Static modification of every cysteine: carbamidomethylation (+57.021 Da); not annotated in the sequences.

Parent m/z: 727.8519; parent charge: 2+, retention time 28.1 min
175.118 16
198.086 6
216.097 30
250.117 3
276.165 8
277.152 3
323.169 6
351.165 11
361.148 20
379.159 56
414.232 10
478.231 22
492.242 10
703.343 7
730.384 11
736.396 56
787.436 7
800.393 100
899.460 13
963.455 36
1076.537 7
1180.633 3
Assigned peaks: 478.23 y4, 703.34 y6, 800.39 y7, 963.46 y8, 1076.54 y9, 216.10 b2, 379.16 b3, 492.24 b4, 414.23 y4-64, 736.40 y7-64, 899.46 y8-64, 198.09 b2-18, 361.15 b3-18, 351.17 a3, 277.15 int(YI), 323.17 int(PPQ)
Proposed peptide: NTYIYPPQPSM[Oxidation]K (99%)
Calculated monoisotopic mass: 1453.6912 Da | Precursor mass error: -1.3 ppm | Explained intensity: 89% | Observed mass: 1453.689 Da

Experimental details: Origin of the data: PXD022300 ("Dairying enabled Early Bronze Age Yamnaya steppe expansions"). Experimental condition: organism: Homo sapiens; material: dental calculus (ancient). Proteins were proteolysed with trypsin. The spectra were recorded on Q Exactive HF.